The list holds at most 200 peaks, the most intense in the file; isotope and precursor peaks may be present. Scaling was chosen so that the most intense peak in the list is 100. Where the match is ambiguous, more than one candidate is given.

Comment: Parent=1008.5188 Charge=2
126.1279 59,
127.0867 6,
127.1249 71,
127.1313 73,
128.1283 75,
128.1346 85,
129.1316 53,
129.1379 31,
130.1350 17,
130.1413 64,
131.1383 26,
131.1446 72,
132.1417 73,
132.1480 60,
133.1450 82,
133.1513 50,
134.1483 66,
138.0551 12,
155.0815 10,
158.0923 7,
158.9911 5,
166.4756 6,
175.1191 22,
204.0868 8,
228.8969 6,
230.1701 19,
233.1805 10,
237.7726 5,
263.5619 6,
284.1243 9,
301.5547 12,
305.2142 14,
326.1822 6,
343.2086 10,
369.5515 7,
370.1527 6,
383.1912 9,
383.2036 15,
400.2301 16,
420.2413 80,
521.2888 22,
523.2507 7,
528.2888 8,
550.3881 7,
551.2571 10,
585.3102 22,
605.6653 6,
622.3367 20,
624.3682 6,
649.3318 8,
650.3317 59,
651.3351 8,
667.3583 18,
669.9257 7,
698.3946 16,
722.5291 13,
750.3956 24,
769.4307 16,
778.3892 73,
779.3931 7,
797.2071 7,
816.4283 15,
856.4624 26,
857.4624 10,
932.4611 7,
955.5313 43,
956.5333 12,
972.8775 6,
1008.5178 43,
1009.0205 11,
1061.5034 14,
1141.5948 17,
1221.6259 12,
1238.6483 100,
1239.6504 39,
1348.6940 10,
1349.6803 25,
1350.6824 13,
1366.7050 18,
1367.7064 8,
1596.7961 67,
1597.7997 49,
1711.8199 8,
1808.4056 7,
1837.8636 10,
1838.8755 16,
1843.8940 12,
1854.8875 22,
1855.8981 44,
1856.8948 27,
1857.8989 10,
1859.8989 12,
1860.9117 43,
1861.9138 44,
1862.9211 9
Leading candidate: (tmtpro)-DTEQPGEVSALGQGPAR
Estimated probability: 99%
Close rivals: none close
Modifications: a TMTpro tag on the N-terminus | Monoisotopic mass: 2015.0244 Da | Precursor error: -0.7 ppm | Intensity explained: 80% | Backbone bonds with an ion: 15 of 16 | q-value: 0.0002 | From protein: Voltage-gated inwardly rectifying potassium channel KCNH2 (Kcnh2, O08962) | Protein positions: 900-916 | Species: Rattus norvegicus
Peak annotations:
1238.65: y(13)
128.13: reporter ion
133.15: reporter ion
420.24: b(1)
128.13: reporter ion
127.13: reporter ion
778.39: b(4)
132.14: reporter ion
131.14: reporter ion
127.12: reporter ion
1596.80: y(16)
134.15: reporter ion
130.14: reporter ion
132.15: reporter ion
650.33: b(3)
126.13: reporter ion
129.13: reporter ion
133.15: reporter ion
1597.80: y(16) isotope
1008.52: p++
955.53: y(10)
1239.65: y(13) isotope
129.14: reporter ion
131.14: reporter ion
856.46: y(9)
1349.68: y(14)-NH3
750.40: a(4)
521.29: b(2)
175.12: y(1)
585.31: y(6)
622.34: a(3)
1366.71: y(14)
130.14: reporter ion
1141.59: y(12)
769.43: y(8)
698.39: y(7)
400.23: y(4)
383.20: y(4)-NH3
305.21: whole tag
1061.50: b(7)
1350.68: y(14)-NH3 isotope
956.53: y(10) isotope
1221.63: y(13)-NH3
1009.02: p++ isotope
857.46: y(9) isotope
1348.69: y(14)-H2O
343.21: y(3)
155.08: int. PG
383.19: int. PGEV
284.12: int. PGE
651.34: b(3) isotope
1367.71: y(14) isotope
528.29: y(5)
158.09: y(1)-NH3
779.39: b(4) isotope
932.46: b(6)
326.18: y(3)-NH3
127.09: int. PG-CO

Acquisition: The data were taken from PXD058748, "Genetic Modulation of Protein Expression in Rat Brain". The analysed material came from Rattus norvegicus. The sample: material: whole brain. Proteins were subjected to digestion with trypsin. Acquisition details: instrument Orbitrap Fusion, fragmentation HCD.